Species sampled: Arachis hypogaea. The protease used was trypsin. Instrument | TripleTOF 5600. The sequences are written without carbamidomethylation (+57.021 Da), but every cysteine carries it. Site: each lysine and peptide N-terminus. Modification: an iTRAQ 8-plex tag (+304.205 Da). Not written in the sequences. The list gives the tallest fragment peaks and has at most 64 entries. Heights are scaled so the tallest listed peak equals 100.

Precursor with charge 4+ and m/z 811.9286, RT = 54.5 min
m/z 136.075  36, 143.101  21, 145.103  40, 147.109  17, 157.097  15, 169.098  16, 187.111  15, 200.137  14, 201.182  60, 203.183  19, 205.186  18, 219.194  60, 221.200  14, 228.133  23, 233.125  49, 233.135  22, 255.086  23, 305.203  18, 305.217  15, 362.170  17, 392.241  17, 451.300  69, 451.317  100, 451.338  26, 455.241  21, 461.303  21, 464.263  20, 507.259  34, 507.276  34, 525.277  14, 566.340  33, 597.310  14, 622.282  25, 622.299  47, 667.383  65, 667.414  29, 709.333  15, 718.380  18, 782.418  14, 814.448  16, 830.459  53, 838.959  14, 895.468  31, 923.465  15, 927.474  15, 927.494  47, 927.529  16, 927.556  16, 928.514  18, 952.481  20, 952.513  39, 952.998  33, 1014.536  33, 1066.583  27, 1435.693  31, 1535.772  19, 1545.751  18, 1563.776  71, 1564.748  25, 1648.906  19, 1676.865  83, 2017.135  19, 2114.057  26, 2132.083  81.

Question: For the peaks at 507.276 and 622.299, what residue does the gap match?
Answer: Spacing 115.023 -> asparagine (N) with deamidation, residue mass 115.027.

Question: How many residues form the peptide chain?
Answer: It contains 23 residues.

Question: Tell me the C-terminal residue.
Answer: Lysine, i.e. K.

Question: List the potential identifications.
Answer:
#1 SDN[+0.9840]STINRLEQLLNLDVSPYTDK: almost certain, 98%

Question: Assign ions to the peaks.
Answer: immonium Y 136.075, int IN-CO 200.137, int IN 228.133, int PYT 362.170, b1 392.241, y1 451.317, y5^2 464.263, b2 507.276, y2 566.340, b8^2 597.310, b3 622.299, y3 667.383, b4 709.333, b10^2 718.380, y4 830.459, b13^2 895.468, b6 923.465, y5 927.494, b14^2 952.513, y6 1014.536, b11-H2O 1545.751, b11 1563.776, b12 1676.865, b16 2132.083

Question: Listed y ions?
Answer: y1, y2, y3, y4, y5 and y6.